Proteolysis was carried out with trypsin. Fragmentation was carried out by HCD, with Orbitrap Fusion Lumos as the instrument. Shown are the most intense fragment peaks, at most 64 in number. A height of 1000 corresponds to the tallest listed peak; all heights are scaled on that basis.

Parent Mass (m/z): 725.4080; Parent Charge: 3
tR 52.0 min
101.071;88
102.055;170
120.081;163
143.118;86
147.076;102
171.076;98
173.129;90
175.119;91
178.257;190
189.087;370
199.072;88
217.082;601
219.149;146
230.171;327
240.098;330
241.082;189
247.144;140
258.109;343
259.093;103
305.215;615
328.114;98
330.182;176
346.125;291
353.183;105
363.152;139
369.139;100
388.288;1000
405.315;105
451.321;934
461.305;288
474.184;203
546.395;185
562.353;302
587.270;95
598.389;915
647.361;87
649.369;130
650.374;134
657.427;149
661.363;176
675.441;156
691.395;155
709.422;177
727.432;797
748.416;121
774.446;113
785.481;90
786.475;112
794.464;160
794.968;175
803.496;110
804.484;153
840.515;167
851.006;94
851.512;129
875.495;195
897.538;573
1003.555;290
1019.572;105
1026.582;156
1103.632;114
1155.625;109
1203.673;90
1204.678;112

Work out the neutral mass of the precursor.
Result 2173.202 Da; calc: (m/z − 1.00728) × 3.

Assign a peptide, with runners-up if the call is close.
SEEQLK[TMTpro]EEGIEFK[TMTpro]
Confidence: good, 90%

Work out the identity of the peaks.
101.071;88 [Imm-Q]
102.055;170 [Imm-E]
120.081;163 [Imm-F]
143.118;86 [?]
147.076;102 [?]
171.076;98 [?]
173.129;90 [?]
175.119;91 [?]
178.257;190 [?]
189.087;370 [a2]
199.072;88 [b2-H2O]
217.082;601 [b2]
219.149;146 [?]
230.171;327 [?]
240.098;330 [internal EQ-H2O]
241.082;189 [internal EE-H2O]
247.144;140 [?]
258.109;343 [internal EQ]
259.093;103 [internal EE]
305.215;615 [tag ion]
328.114;98 [b3-H2O]
330.182;176 [?]
346.125;291 [b3]
353.183;105 [?]
363.152;139 [?]
369.139;100 [?]
388.288;1000 [?]
405.315;105 [?]
451.321;934 [y1]
461.305;288 [?]
474.184;203 [b4]
546.395;185 [internal LK[TMTpro]]
562.353;302 [internal K[TMTpro]E]
587.270;95 [b5]
598.389;915 [y2]
647.361;87 [?]
649.369;130 [?]
650.374;134 [?]
657.427;149 [internal LK[TMTpro]E-H2O]
661.363;176 [?]
675.441;156 [internal LK[TMTpro]E]
691.395;155 [internal K[TMTpro]EE]
709.422;177 [y3-H2O]
727.432;797 [y3]
748.416;121 [internal K[TMTpro]EEG]
774.446;113 [?]
785.481;90 [?]
786.475;112 [?]
794.464;160 [y8^2]
794.968;175 [y8^2 isotope]
803.496;110 [internal EQLK[TMTpro]]
804.484;153 [internal LK[TMTpro]EE]
840.515;167 [y4]
851.006;94 [y9^2]
851.512;129 [y9^2 isotope]
875.495;195 [?]
897.538;573 [y5]
1003.555;290 [?]
1019.572;105 [b6]
1026.582;156 [y6]
1103.632;114 [?]
1155.625;109 [y7]
1203.673;90 [?]
1204.678;112 [?]

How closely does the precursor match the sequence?
The error is +11.9 ppm relative to the theoretical m/z of 725.3994.

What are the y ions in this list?
y1, y2, y3, y4, y5, y6, y7, y8 and y9.

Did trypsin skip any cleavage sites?
1 missed, following K6.